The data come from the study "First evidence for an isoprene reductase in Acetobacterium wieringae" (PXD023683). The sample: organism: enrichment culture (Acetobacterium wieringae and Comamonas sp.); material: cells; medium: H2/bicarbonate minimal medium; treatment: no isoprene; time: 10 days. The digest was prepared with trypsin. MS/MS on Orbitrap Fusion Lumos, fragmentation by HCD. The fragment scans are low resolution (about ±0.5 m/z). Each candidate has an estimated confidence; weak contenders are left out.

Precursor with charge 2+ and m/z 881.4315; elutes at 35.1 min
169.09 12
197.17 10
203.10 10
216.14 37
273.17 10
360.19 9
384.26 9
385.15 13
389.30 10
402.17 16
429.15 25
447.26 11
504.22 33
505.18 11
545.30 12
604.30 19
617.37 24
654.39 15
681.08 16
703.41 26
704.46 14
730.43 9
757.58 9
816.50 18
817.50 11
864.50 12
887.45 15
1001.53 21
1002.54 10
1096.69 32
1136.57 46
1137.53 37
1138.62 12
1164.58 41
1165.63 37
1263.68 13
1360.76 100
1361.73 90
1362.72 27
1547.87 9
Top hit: NTGEPVYNAIVWQDR [99%]
Theoretical neutral mass: 1760.8482 Da
Cleavages seen: 10 of 14
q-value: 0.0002
Peak assignments: 604.30 y4, 703.41 y5, 816.50 y6, 887.45 y7, 1001.53 y8, 1164.58 y9, 1263.68 y10, 1360.76 y11, 681.08 y11++, 216.14 b2, 273.17 b3, 402.17 b4, 384.26 b4-H2O, 385.15 b4-NH3, 704.46 y5 isotope, 817.50 y6 isotope, 1002.54 y8 isotope, 1165.63 y9 isotope, 1361.73 y11 isotope